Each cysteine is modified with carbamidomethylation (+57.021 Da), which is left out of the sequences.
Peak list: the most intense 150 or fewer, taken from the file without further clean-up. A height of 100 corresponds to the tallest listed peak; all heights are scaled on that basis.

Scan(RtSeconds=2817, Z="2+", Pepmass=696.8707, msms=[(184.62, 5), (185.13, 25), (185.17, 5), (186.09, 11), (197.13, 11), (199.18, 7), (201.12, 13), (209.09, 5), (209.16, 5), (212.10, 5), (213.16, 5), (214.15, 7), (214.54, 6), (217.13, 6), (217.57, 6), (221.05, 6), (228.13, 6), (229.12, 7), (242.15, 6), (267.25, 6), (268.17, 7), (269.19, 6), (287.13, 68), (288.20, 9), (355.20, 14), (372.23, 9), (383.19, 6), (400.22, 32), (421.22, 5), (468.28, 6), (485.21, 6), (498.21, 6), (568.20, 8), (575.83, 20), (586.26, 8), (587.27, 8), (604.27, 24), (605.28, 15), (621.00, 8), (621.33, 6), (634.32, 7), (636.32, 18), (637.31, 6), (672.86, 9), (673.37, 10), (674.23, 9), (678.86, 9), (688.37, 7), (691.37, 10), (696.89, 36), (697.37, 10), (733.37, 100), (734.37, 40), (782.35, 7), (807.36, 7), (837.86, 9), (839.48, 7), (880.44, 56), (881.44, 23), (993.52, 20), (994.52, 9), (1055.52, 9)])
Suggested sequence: TGQLIFPPNFMK
Certainty: good
Modified residues: none
Calculated mass: 1391.7271 Da
Precursor error: -0.2 ppm
Explained intensity: 50%
Protein: Fatty acid synthase subunit alpha (CTHT_0037740, G0S866)
Protein's organism: Chaetomium thermophilum
Precursor neutral mass: 1391.727 Da
Stretches of unproven order: T1-Q3, P8-K12
Labelled peaks: y6 (733.37), b3 (287.13), y7 (880.44), y6 13C (734.37), b4 (400.22), y7 13C (881.44), y8 (993.52), y5 (636.32), int(GQ) (186.09), a4 (372.23), y8 13C (994.52), int(PPNFM) (587.27), int(QL-CO) (214.15), int(QL) (242.15), b4-NH3 (383.19), int(PN) (212.10)

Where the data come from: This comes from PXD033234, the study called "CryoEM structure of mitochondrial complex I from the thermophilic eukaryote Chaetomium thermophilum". Organism: Thermochaetoides thermophila. Experimental condition: material: purified mitochondrial complex I. Digest: trypsin. Fragmentation was carried out by HCD, with Orbitrap Fusion Lumos as the instrument.